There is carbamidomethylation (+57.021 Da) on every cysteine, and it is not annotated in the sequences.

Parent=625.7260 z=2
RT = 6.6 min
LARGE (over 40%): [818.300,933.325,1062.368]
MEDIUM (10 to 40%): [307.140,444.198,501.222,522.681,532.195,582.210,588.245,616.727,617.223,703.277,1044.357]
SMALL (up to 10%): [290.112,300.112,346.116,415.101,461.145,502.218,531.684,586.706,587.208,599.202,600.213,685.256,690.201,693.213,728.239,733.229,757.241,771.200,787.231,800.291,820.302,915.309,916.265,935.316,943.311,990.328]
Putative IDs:
1) STEDDDSGHCK (confidence 0.99)
Modifications: only the fixed ones | Theoretical neutral mass: 1249.4517 Da | Precursor error: -11.4 ppm | Matched intensity: 78% | Measured neutral mass: 1249.437 Da | Cleavage: one end was not made by the enzyme | Order taken from the database: C10-K11
Ion assignments: 290.112 [y(2)-NH3], 300.112 [b(3)-H2O], 307.140 [y(2)], 444.198 [y(3)], 461.145 [TEDD internal], 501.222 [y(4)], 522.681 [y(9)-H2O²⁺], 531.684 [y(9)²⁺], 582.210 [y(10)²⁺], 588.245 [y(5)], 616.727 [precursor-H2O²⁺], 617.223 [precursor-H2O²⁺ isotope], 685.256 [y(6)-H2O], 703.277 [y(6)], 800.291 [y(7)-H2O], 818.300 [y(7)], 915.309 [y(8)-H2O], 933.325 [y(8)], 1044.357 [y(9)-H2O], 1062.368 [y(9)]

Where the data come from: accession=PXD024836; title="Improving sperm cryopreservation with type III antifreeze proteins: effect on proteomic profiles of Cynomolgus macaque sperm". Conditions of this sample: organism: Macaca fascicularis; material: sperm. The protein sample was treated with trypsin for digestion. Which instrument? timsTOF Pro.